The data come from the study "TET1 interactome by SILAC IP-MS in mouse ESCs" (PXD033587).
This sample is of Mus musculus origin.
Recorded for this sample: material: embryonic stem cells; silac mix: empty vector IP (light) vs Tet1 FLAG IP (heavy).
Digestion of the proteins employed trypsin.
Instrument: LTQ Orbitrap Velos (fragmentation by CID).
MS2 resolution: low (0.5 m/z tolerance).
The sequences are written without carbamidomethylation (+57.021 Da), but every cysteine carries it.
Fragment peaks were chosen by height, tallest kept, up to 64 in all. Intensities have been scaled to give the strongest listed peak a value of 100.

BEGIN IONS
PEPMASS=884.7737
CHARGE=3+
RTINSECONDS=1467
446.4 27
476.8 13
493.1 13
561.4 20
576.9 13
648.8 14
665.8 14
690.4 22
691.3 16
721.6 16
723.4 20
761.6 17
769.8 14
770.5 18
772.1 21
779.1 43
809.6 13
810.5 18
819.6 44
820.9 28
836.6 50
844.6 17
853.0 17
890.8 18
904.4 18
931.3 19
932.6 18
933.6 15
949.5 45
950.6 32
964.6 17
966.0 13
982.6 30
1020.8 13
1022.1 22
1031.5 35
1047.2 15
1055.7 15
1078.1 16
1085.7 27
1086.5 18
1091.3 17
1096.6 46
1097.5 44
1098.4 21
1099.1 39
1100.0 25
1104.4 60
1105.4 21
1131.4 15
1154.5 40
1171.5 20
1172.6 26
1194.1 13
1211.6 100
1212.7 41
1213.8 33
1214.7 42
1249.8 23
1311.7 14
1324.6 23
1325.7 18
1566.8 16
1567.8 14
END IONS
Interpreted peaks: y3 = 446.4 | y4 = 561.4 | y5 = 690.4 | y6 = 819.6 | y7 = 982.6 | y8 = 1096.6 | y9 = 1211.6 | y10 = 1324.6 | y15^2 = 966.0 | y17^2 = 1099.1 | y19^3 = 809.6 | b8 = 949.5 | b9 = 1085.7 | b12^2 = 721.6 | b13^2 = 779.1 | b18^2 = 1104.4 | b20^2 = 1249.8 | b8-NH3 = 932.6 | b8 iso1 = 950.6 | b9 iso1 = 1086.5 | y9 iso1 = 1212.7 | y10 iso1 = 1325.7
Proposed peptide: LLTQHENIK(+8.01)NEIDNYEEDYQK(+8.01)
Conf.: 99%
Theoretical neutral mass: 2651.2686 Da | Precursor mass error: +11.6 ppm | Explained intensity: 45% | Bonds covered: 14 of 20 | Observed mass: 2651.299 Da | Residues the ladder does not order: T3-Q4, H5-E6, N7-I8, N10-E11, Y19-Q20